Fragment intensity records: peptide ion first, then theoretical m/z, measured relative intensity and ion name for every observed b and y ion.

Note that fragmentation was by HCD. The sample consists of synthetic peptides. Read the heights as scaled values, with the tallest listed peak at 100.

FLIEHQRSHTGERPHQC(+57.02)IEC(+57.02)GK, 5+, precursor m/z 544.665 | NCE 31
(147.113, 27) y1+
(204.134, 32) y2+
(261.160, 70) b2+
(364.165, 50) y3+
(447.694, 6) y7++
(493.208, 37) y4+
(524.573, 11) y13+++
(606.292, 20) y5+
(609.312, 47) b15+++
(651.304, 33) y16+++
(693.990, 46) y17+++
(705.341, 8) b17+++
(718.357, 6) b12++
(735.832, 12) y12++
(739.676, 100) y18+++
(766.322, 20) y6+
(782.691, 66) y19+++
(786.050, 7) b19+++
(786.356, 35) y13++
(820.385, 8) y20+++

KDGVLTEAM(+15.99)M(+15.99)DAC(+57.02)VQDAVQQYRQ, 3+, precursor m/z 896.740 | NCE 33
(147.076, 21) y1+
(244.129, 31) b2+
(301.151, 5) b3+
(303.178, 49) y2+
(400.219, 24) b4+
(407.719, 2) b8++
(411.217, 2) y6++
(466.241, 50) y3+
(481.237, 6) b9++
(513.303, 39) b5+
(554.754, 3) b10++
(594.299, 61) y4+
(612.268, 16) b11++
(614.351, 22) b6+
(647.786, 7) b12++
(722.358, 100) y5+
(727.802, 4) b13++
(743.393, 22) b7+
(814.430, 18) b8+
(821.426, 52) y6+
(892.464, 60) y7+
(961.466, 12) b9+
(1007.490, 60) y8+
(1108.501, 3) b10+
(1135.549, 52) y9+
(1223.528, 3) b11+
(1234.617, 16) y10+
(1294.565, 5) b12+
(1394.648, 7) y11+

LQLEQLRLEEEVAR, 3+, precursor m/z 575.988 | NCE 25
(175.119, 1) y1+
(242.150, 17) b2+
(345.224, 1) y3+
(355.234, 2) b3+
(423.222, 1) y7++
(441.264, 1) b7++
(474.267, 1) y4+
(484.277, 1) b4+
(497.806, 1) b8++
(501.272, 2) y8++
(557.814, 3) y9++
(562.327, 1) b9++
(603.310, 1) y5+
(621.844, 6) y10++
(626.848, 1) b10++
(686.365, 20) y11++
(732.352, 1) y6+
(742.907, 100) y12++
(806.936, 14) y13++
(845.436, 1) y7+